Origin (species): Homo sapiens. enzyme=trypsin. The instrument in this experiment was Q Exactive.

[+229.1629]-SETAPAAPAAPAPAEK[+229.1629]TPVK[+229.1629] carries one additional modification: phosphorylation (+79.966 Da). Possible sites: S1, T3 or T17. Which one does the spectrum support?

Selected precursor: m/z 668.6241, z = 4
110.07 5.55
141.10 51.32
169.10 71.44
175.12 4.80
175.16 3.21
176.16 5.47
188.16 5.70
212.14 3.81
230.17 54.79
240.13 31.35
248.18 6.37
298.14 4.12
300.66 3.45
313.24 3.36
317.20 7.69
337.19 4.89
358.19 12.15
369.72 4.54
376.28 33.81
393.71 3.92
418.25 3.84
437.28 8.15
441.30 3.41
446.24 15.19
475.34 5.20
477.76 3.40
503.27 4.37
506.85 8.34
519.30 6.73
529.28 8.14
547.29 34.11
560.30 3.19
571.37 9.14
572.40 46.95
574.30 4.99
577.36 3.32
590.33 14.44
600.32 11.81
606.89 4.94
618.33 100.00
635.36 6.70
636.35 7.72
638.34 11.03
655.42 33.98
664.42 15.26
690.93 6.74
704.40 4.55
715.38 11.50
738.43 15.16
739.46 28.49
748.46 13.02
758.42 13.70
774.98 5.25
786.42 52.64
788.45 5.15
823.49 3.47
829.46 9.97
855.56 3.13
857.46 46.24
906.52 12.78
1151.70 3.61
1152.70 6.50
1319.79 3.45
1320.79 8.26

The site that agrees with b4 at 618.33, b6 at 786.42 and b7 at 857.46 is T17 and not T3. It is T17, and not S1, that fits b4 at 618.33, b6 at 786.42 and b7 at 857.46. T17 is the site: [+229.1629]-SETAPAAPAAPAPAEK[+229.1629]T[+79.9663]PVK[+229.1629].

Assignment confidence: almost certain
Peaks accounted for:
mz,ion
618.33,b4
169.10,int(AP)
230.17,whole tag
786.42,b6
141.10,int(AP-CO)
572.40,y3
857.46,b7
547.29,b3
655.42,y8-H3PO4^2
376.28,y1
240.13,int(APA)
739.46,y10-H3PO4^2
446.24,b2
590.33,a4
758.42,a6
600.32,b4-H2O
715.38,b5
829.46,a7
571.37,y6-H3PO4^2
506.85,y5-H3PO4^2
529.28,b3-H2O
317.20,b1
690.93,y9-H3PO4^2
519.30,a3
774.98,y11-H3PO4^2
475.34,y2
788.45,y10^2
606.89,y7-H3PO4^2
337.19,int(PAAP)
704.40,y8^2
298.14,int(PAE)
418.25,a2
823.49,int(PAPAEK[+229.1629])